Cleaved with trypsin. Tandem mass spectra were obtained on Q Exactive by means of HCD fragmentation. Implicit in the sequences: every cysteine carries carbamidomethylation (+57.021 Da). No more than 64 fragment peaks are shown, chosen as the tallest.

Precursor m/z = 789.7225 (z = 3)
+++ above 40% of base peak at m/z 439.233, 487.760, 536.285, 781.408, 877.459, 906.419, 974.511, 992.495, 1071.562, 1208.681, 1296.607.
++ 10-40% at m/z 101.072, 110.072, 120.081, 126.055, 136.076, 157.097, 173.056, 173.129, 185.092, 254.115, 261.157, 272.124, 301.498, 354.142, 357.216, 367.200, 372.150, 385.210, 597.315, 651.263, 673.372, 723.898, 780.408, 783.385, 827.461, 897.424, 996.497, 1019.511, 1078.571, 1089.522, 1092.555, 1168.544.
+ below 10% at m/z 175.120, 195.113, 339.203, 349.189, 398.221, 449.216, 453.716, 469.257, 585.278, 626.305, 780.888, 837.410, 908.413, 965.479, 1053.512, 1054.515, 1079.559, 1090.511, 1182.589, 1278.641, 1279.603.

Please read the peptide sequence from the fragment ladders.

A precursor at m/z 789.7225 with charge 3+ means a neutral mass of 2366.146 Da.

y series, read from the C-terminus, beginning at water plus a proton (19.018):
y1 175.120: +156.102 = R
y3 439.233: +264.113 = tentatively T + Y, order unknown
y4 536.285: +97.052 = P
y6 780.408: +244.123 = tentatively F + P, or L/I + M, order unknown
y7 877.459: +97.051 = P
y8 974.511: +97.052 = P
y9 1071.562: +97.051 = P
From the final y ion to the whole peptide (MH+): 1295.59 = a gap that this step does not resolve

b ions, from the N-terminus, starting at a proton (1.007):
b2 261.157: +260.150 = tentatively F + L/I, order unknown
b3 398.221: +137.064 = H
b4 469.257: +71.036 = A
b5 597.315: +128.058 = Q
b? 783.385: +186.070 = tentatively W, or A + D, or E + G, order unknown
b? 897.424: +114.039 = N
b? 996.497: +99.073 = V
b? 1053.512: +57.015 = G
b? 1168.544: +115.032 = D
b? 1296.607: +128.063 = Q

That gives <gap 260.150>HAQ<gap 186.070>NVGDQPPP<gap 244.123>P<gap 264.113>R; these steps do not settle the rest.

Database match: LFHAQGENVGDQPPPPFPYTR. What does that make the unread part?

- LF: calculated 260.152, observed 260.150
- GE: calculated 186.064, observed 186.070
- PF: calculated 244.121, observed 244.123
- YT: calculated 264.111, observed 264.113
Peptide mass: 2366.144 Da (calculated).

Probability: 0.99
Peaks accounted for: 175.120 = y1, 439.233 = y3, 536.285 = y4, 780.408 = y6, 877.459 = y7, 974.511 = y8, 487.760 = y8++, 1071.562 = y9, 261.157 = b2, 398.221 = b3, 469.257 = b4, 597.315 = b5, 783.385 = b7, 897.424 = b8, 449.216 = b8++, 996.497 = b9, 1053.512 = b10, 1168.544 = b11, 1296.607 = b12, 1182.589 = y10-NH3, 157.097 = internal VG, 173.056 = internal GD, 195.113 = internal PP, 272.124 = internal VGD, 101.072 = imm Q, 110.072 = imm H, 120.081 = imm F, 136.076 = imm Y, 1054.515 = b10 isotope